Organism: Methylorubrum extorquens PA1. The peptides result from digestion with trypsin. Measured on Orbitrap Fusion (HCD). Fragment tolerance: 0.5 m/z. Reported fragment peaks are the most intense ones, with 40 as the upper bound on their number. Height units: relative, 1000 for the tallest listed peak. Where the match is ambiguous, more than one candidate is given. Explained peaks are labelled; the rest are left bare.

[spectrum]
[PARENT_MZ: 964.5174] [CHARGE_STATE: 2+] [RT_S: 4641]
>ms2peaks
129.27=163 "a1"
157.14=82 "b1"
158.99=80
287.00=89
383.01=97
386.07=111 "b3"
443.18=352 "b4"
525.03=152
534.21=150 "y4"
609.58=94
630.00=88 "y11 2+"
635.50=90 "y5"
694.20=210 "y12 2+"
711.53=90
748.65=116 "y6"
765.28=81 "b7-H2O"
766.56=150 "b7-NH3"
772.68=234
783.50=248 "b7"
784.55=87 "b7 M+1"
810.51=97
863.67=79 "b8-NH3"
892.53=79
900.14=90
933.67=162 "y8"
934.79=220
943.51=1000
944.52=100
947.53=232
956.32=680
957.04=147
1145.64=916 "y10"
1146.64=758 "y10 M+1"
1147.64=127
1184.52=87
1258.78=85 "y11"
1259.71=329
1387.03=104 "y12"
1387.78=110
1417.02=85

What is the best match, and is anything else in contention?
[Carbamyl]-LNDGVKLPDANITPVYR
Estimated confidence: 0.90

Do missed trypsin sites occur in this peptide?
Yes: after K6 (1 in all).

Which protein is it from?
Phosphate-binding protein PstS (pstS, A0A2N9AIF1), residues 143 to 159; it is shared, with other genes numbering 1.

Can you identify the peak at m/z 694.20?
m/z 694.20, ion y12 2+, the last 12 residues (KLPDANITPVYR), charge 2+.

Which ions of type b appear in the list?
b1, b3, b4 and b7.